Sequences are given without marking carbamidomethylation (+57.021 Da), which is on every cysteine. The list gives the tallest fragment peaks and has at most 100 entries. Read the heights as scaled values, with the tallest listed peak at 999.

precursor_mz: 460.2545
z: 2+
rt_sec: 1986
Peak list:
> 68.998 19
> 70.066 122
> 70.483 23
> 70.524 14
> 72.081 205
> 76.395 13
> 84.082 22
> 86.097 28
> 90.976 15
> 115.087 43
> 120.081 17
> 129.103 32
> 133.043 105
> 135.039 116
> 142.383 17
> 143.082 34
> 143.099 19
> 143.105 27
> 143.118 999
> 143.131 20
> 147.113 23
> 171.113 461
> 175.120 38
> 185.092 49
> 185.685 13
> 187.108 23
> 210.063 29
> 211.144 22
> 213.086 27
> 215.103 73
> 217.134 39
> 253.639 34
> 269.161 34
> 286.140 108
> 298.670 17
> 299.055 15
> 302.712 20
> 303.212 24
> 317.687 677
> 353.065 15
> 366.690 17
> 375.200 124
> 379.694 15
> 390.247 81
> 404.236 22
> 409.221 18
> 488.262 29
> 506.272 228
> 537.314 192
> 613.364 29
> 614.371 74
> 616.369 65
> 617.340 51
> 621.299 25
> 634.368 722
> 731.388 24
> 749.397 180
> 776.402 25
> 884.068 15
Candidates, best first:
* AVDPFSRK (0.99)
Modifications: none | Error: +2.3 ppm | Matched intensity: 78% | Bonds covered: 6 of 7 | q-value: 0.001 | Protein's organism: Caenorhabditis elegans
Fragment matches:
70.066  P immonium
72.081  V immonium
84.082  K-17 immonium
120.081  F immonium
129.103  y1-18
143.118  a2
147.113  y1
171.113  b2
185.092  internal-DP-28
187.108  internal-VD-28
213.086  internal-DP
215.103  internal-VD
269.161  y4^2+
286.140  b3
303.212  y2
317.687  y5^2+
366.690  y6-17^2+
375.200  y6^2+
390.247  y3
488.262  internal-PFSR
537.314  y4
617.340  y5-17
634.368  y5
731.388  y6-18
749.397  y6

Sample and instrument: Species listed for the study: Caenorhabditis elegans and Homo sapiens. The enzyme used for digestion was trypsin. Fragmentation by HCD; spectra measured on Q Exactive HF.